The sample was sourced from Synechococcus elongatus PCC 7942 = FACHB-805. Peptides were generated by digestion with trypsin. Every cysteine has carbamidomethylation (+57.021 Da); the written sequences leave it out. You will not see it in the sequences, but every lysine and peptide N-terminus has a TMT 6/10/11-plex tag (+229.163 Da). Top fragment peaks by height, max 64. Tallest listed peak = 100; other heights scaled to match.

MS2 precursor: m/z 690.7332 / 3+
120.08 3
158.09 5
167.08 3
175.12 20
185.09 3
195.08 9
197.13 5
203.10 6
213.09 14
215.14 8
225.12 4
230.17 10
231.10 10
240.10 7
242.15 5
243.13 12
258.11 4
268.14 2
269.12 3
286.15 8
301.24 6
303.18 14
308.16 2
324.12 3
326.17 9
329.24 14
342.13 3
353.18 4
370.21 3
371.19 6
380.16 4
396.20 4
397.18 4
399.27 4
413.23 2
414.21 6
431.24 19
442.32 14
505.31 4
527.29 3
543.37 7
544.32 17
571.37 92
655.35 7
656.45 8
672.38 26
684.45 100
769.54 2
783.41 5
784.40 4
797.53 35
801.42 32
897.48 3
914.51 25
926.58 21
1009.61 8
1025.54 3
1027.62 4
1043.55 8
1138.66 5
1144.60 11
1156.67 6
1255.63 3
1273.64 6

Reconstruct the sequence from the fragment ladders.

The uncharged mass of the precursor at m/z 690.7332 (3+) is 2069.178 Da.

The y series is read from the C-terminus and starts from water plus a proton (19.018):
y1 175.12: +156.10 = R
y2 303.18: +128.06 = Q
y3 431.24: +128.06 = Q
y4 544.32: +113.08 = L/I
y5 672.38: +128.06 = Q
y6 801.42: +129.04 = E
y7 914.51: +113.09 = L/I
y8 1043.55: +129.04 = E
y9 1144.60: +101.05 = T
y10 1273.64: +129.04 = E
From the last y ion to the intact peptide (MH+): 796.55 = a gap that this step does not resolve

Reading from the N-terminal end, the b series starts at a proton (1.007):
b1 329.24: +328.23 = V with the terminal +229.16
b2 442.32: +113.08 = L/I
b3 571.37: +129.05 = E
b4 684.45: +113.08 = L/I
b5 797.53: +113.08 = L/I
b6 926.58: +129.05 = E
b7 1027.62: +101.04 = T
b8 1156.67: +129.05 = E

For the matched peptide, VLEIIETELEQLQQR, the calculated mass is 2069.157 Da. The masses do not tell L from I, so that choice is not read from the ladders.

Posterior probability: 90%
Matched peaks: 158.09 y1-NH3, 175.12 y1, 203.10 int ET-CO, 213.09 int ET-H2O, 215.14 int LE-CO, 225.12 int LE-H2O, 230.17 cleaved tag, 231.10 int ET, 240.10 int EQ-H2O, 242.15 int QL, 243.13 int LE, 258.11 int EQ, 286.15 y2-NH3, 301.24 a1, 303.18 y2, 329.24 b1, 353.18 int LEQ-H2O, 370.21 int QLQ, 371.19 int LEQ, 413.23 y3-H2O, 414.21 y3-NH3, 431.24 y3, 442.32 b2, 527.29 y4-NH3, 543.37 a3, 544.32 y4, 571.37 b3, 655.35 y5-NH3, 656.45 a4, 672.38 y5, 684.45 b4, 769.54 a5, 783.41 y6-H2O, 784.40 y6-NH3, 797.53 b5, 801.42 y6, 897.48 y7-NH3, 914.51 y7, 926.58 b6, 1009.61 b7-H2O, 1025.54 y8-H2O, 1027.62 b7, 1043.55 y8, 1138.66 b8-H2O, 1144.60 y9, 1156.67 b8, 1255.63 y10-H2O, 1273.64 y10